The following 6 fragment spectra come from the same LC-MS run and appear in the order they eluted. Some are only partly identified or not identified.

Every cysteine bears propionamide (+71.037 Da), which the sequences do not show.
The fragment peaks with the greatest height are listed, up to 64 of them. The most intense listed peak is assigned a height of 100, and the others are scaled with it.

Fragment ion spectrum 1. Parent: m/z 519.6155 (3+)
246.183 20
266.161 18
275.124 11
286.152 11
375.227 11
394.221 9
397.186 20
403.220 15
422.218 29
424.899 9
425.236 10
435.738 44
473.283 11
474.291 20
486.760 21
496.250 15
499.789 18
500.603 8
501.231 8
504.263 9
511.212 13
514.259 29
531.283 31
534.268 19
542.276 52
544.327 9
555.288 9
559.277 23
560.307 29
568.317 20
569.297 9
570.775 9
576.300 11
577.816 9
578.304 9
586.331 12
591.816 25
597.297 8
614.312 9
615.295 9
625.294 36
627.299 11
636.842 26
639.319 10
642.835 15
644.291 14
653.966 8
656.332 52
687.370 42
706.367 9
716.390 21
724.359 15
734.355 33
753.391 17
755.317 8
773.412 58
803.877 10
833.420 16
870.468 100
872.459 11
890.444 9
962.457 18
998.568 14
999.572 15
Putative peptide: no confident match

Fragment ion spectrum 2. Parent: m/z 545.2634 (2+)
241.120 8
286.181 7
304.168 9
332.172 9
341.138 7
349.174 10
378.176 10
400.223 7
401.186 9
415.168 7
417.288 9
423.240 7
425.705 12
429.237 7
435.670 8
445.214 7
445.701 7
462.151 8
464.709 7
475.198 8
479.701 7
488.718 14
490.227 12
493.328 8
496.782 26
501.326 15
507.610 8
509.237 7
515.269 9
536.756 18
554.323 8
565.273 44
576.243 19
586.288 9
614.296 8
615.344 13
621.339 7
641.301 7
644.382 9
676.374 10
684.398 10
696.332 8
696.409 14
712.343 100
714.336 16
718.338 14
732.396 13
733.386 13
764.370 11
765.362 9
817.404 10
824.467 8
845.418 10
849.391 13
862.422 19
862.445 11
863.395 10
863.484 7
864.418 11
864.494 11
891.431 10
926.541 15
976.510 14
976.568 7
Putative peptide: unknown

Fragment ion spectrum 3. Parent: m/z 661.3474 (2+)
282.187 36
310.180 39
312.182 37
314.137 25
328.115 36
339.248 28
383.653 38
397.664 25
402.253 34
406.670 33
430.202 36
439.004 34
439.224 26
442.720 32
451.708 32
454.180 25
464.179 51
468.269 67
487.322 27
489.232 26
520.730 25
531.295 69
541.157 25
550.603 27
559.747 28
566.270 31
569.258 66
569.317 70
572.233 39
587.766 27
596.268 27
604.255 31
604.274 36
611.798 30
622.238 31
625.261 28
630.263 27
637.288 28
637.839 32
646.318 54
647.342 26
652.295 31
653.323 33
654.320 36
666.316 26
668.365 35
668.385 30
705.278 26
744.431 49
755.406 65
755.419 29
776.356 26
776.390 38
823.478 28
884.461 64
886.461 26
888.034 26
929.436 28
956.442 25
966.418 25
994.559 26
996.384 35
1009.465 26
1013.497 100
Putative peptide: unknown

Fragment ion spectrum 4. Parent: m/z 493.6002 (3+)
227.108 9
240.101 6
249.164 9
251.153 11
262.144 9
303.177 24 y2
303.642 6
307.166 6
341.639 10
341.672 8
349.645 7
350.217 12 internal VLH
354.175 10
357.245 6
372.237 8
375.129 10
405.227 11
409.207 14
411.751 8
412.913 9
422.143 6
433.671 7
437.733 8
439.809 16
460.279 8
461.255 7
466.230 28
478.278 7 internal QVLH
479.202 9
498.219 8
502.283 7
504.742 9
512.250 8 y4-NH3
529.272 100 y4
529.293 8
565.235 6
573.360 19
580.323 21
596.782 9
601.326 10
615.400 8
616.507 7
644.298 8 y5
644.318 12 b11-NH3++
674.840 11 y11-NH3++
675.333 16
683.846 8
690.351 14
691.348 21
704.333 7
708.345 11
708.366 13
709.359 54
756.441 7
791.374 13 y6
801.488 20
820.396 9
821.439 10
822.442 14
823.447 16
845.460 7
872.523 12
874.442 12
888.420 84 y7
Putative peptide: LQVLHPFDPEQR
Certainty: fairly confident
Modified residues: none
Molecular formula: C67H103N19O19
Protein: E3 ubiquitin-protein ligase makorin-2 (MKRN2, Q9H000)
Position in protein: 198-209
Residues whose order the peaks leave open: L1-H5, P9-E10, Q11-R12

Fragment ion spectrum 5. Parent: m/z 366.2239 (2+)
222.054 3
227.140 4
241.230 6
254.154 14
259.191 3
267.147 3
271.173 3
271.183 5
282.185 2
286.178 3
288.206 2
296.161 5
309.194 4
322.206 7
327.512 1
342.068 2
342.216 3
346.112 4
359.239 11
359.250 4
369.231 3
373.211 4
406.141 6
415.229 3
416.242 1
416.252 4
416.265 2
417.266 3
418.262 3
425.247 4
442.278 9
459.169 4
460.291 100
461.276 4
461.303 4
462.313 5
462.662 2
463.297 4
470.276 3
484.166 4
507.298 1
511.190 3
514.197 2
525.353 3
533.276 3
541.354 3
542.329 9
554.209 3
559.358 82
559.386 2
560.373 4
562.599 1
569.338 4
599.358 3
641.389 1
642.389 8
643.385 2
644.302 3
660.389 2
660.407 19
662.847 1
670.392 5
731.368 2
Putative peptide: no reliable match

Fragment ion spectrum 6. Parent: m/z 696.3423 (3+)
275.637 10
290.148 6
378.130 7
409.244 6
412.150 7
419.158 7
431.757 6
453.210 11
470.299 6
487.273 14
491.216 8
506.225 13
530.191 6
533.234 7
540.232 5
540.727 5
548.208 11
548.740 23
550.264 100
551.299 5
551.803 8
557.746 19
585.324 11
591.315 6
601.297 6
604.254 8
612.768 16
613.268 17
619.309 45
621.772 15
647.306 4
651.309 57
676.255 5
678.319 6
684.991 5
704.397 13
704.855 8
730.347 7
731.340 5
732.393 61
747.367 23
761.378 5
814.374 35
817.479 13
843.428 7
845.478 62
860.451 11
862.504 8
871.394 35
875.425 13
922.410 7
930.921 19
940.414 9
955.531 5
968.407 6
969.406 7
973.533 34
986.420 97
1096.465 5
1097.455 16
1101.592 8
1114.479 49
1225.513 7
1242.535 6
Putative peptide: unidentified

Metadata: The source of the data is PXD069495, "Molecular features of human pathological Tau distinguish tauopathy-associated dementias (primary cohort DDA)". The sample was prepared from Homo sapiens. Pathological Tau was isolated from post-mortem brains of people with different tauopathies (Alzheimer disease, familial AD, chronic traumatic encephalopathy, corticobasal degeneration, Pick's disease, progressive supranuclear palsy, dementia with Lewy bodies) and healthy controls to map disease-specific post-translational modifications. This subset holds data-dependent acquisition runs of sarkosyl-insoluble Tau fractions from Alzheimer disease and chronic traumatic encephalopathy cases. Recorded for this sample: material: cerebral cortex; clinical group: chronic traumatic encephalopathy; extract: sarkosyl-insoluble fraction. Proteins were digested with trypsin. Measurements were performed with timsTOF Pro as the instrument.